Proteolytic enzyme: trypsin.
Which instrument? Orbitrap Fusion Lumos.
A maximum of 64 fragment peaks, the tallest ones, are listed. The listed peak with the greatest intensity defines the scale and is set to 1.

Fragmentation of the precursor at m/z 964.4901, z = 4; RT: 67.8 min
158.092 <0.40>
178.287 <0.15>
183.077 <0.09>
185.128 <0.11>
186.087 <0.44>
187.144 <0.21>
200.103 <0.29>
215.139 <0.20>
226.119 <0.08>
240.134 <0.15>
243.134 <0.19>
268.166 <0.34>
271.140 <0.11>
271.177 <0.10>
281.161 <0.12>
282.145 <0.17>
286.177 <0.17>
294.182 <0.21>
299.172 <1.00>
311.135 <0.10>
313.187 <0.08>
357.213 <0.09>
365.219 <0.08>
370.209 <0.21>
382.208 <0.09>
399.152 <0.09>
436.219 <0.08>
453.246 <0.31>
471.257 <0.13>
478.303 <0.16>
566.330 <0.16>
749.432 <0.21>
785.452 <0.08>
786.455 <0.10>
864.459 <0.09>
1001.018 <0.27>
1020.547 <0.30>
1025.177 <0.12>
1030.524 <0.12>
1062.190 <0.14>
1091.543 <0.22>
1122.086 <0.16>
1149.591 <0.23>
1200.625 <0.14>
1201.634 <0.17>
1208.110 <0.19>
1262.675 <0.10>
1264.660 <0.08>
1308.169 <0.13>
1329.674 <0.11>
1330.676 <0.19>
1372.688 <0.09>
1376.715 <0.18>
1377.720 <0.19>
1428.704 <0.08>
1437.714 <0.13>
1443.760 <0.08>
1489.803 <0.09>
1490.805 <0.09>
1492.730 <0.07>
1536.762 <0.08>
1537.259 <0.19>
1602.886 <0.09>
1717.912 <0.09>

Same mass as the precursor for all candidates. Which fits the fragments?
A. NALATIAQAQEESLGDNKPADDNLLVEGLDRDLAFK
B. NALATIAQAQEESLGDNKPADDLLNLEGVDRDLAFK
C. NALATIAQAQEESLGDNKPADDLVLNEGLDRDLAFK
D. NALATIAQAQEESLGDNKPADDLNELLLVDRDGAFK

Chosen: B (NALATIAQAQEESLGDNKPADDLLNLEGVDRDLAFK).

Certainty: 0.99
Peaks accounted for: 158.092: a2, 185.128: int AL, 186.087: b2, 187.144: int TI-CO, 200.103: int AQ, 215.139: int TI, 243.134: int LE, 268.166: int LAT-H2O, 271.140: int AQA, 271.177: a3, 281.161: b3-H2O, 282.145: b3-NH3, 286.177: int LAT, 294.182: y2, 299.172: b3, 313.187: int IAQ, 357.213: int ALAT, 365.219: y3, 370.209: b4, 399.152: int PADD, 453.246: b5-H2O, 471.257: b5, 478.303: y4, 566.330: b6-H2O, 749.432: y6, 864.459: y7, 1001.018: y18++, 1020.547: y9, 1122.086: y20++, 1149.591: y10, 1208.110: y22++, 1262.675: y11, 1264.660: y23++, 1308.169: y24++, 1372.688: y25++, 1376.715: y12, 1377.720: y12 M+1, 1428.704: y26-NH3++, 1437.714: b28-H2O++, 1489.803: y13, 1490.805: y13 M+1, 1492.730: y27-NH3++, 1536.762: y28++, 1537.259: y28++ M+1, 1602.886: y14, 1717.912: y15